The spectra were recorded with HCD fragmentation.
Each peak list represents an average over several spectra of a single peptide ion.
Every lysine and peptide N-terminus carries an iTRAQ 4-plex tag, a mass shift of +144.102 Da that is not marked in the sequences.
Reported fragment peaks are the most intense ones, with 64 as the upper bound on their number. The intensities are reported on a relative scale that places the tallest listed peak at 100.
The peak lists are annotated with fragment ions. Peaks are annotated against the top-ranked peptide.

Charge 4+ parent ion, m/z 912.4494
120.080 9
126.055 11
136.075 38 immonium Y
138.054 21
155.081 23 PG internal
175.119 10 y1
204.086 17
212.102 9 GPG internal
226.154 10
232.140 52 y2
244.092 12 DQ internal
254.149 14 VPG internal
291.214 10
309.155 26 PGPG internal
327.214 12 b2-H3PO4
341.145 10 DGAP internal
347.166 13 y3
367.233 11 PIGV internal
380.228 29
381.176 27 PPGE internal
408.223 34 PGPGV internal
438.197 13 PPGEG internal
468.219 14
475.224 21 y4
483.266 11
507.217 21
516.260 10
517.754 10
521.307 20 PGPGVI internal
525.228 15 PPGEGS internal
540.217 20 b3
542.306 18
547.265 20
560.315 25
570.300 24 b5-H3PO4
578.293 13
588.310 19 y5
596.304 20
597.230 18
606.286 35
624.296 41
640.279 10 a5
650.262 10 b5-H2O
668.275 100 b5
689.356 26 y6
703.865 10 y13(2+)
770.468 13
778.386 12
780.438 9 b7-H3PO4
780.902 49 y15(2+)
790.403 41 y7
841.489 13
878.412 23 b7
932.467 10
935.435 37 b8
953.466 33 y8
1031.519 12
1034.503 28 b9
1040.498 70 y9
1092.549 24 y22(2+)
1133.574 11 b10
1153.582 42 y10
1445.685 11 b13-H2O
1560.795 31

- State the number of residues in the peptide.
  35 amino acid residues.

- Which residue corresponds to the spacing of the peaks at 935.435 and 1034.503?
  The gap comes to 99.068. The residue that fits is valine (V), residue mass 99.068.

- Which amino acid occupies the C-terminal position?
  R, that is, arginine.

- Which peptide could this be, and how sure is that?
  S(ph)LDGAPIGVVDQSPPGEGSVPGPGVISYTTIQDGR (99%)